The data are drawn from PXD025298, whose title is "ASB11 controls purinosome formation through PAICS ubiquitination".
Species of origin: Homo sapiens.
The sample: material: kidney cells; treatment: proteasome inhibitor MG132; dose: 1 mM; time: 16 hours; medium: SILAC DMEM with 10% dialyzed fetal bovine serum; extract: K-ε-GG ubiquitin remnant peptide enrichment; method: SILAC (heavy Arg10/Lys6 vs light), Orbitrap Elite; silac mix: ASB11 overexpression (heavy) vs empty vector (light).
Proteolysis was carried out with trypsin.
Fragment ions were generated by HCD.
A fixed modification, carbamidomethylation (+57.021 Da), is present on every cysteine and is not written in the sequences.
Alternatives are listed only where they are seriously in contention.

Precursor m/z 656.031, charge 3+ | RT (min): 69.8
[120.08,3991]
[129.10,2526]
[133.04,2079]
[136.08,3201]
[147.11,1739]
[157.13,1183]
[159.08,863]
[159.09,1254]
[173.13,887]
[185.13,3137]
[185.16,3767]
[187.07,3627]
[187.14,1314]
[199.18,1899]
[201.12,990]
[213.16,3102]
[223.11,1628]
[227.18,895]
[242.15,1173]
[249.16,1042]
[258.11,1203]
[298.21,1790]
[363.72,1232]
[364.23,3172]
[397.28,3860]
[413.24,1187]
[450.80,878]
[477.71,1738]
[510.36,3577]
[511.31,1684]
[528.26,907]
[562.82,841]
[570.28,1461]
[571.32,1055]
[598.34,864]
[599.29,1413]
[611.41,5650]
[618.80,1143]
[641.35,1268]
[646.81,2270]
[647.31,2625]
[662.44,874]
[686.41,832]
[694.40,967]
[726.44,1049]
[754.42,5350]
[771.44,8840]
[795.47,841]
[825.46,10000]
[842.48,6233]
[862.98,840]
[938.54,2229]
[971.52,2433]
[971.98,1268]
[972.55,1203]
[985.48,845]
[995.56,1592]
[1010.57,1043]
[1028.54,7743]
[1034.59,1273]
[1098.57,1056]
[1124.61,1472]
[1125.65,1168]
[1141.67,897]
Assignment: LIHFSGVALGEACTIVLR(+10.01)
Est. probability: 99%
Monoisotopic mass: 1965.0745 Da | Explained intensity: 68% | Backbone bonds with an ion: 15 of 17 | Protein match: T-complex protein 1 subunit beta (CCT2, P78371) | Protein positions: 359-376
Marked peaks: 120.08 imm. F | 133.04 imm. C(cam) | 159.08 int(GE-CO) | 185.13 y1 | 185.16 int(IV-CO) | 187.07 int(GE) | 199.18 a2 | 213.16 int(IV) | 227.18 b2 | 242.15 int(ALG) | 258.11 int(GEA) | 298.21 y2 | 364.23 b3 | 397.28 y3 | 413.24 b8²⁺ | 510.36 y4 | 511.31 b4 | 571.32 y10²⁺ | 598.34 b5 | 611.41 y5 | 726.44 a7 | 754.42 b7 | 771.44 y6 | 825.46 b8 | 842.48 y7 | 938.54 b9 | 971.52 y8 | 995.56 b10 | 1028.54 y9 | 1124.61 b11